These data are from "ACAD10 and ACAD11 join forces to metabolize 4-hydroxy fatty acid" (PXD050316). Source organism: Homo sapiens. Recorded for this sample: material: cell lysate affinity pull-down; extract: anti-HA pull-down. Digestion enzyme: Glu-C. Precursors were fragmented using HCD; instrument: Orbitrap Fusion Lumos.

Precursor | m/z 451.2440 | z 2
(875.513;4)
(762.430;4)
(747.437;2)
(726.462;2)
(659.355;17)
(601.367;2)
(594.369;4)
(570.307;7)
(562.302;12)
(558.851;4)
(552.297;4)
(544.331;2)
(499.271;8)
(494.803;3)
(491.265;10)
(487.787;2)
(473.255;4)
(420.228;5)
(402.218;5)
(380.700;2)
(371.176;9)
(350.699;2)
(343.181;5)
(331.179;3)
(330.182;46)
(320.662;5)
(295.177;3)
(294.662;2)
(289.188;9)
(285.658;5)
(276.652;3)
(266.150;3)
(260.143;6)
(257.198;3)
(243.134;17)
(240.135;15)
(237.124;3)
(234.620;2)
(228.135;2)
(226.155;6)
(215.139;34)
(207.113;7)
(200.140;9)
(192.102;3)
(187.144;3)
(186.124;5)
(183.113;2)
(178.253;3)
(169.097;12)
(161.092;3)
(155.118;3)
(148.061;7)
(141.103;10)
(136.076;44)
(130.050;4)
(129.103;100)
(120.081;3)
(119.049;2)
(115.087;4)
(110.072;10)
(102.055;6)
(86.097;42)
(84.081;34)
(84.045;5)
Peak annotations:
161.092 y2 +AA
289.188 y3 +K
420.228 y4 +M
491.265 y5 +A
562.302 y6 +A
659.355 y7 +P
330.182 y7^2+
243.134 b2 +IE
402.218 y4-H2O
215.139 a2
240.135 PAA internal
331.179 AMK internal
371.176 PAAM internal
499.271 PAAMK internal
570.307 PAAMKA internal
84.045 imm(E-H2O)
84.081 imm(K-NH3)
86.097 imm(L/I)
102.055 imm(E)
Best hit: IEPAAMKAA
ID confidence: almost certain, 99%
Alternative assignments: -
Precursor mass error: -0.5 ppm; Matched intensity: 47%; Bond coverage: 6 of 8; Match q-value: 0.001; From protein: Nucleolin (NCL, P19338); Species: Homo sapiens